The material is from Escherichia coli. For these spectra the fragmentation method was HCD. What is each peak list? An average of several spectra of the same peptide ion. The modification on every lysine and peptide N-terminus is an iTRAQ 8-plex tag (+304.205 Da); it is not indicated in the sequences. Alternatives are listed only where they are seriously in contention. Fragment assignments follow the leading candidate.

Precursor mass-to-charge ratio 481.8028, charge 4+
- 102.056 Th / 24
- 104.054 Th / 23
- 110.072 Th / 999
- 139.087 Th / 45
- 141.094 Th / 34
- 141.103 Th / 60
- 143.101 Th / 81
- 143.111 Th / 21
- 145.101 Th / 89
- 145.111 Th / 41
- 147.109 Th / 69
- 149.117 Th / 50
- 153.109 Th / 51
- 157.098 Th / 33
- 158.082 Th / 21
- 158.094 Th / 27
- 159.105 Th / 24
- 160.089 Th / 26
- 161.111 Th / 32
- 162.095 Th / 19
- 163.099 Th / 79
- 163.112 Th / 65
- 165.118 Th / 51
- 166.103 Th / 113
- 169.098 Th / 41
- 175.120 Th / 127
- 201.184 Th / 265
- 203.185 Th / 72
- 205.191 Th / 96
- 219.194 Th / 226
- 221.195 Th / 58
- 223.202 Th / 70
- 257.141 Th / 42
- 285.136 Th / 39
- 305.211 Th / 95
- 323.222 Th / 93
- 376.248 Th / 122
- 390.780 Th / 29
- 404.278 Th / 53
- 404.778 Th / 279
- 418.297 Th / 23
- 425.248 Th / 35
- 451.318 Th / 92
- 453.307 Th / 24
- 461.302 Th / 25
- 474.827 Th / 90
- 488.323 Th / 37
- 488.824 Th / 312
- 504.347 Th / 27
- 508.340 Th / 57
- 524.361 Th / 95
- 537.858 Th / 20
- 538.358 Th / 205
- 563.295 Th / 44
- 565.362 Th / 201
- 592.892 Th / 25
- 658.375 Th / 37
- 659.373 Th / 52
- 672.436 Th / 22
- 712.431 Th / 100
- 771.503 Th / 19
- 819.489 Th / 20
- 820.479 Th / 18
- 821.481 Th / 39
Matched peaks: [(110.072, "imm H"), (141.103, "int(PA-28)"), (169.098, "int(PA)"), (257.141, "int(HF-28)"), (285.136, "int(HF)"), (305.211, "tag ion"), (376.248, "b1"), (404.778, "b2(2+)"), (425.248, "y5(2+)"), (451.318, "y1"), (453.307, "b3(2+)"), (488.824, "b4(2+)"), (508.340, "y2"), (538.358, "b5(2+)"), (565.362, "y3"), (712.431, "y4")]
Possible sequences:
  AKPAVHFGGK [0.99]
Mods: only the fixed ones; Molecular formula: C68[13C]21H146N23[15N]3O20; Calculated mass: 1923.1822 Da; Matched intensity: 50%; Bonds covered: 9 of 9; Protein match: Glucose-1-phosphate adenylyltransferase (glgC, P0A6V1); Position in protein: 41-50; Taxon: Escherichia coli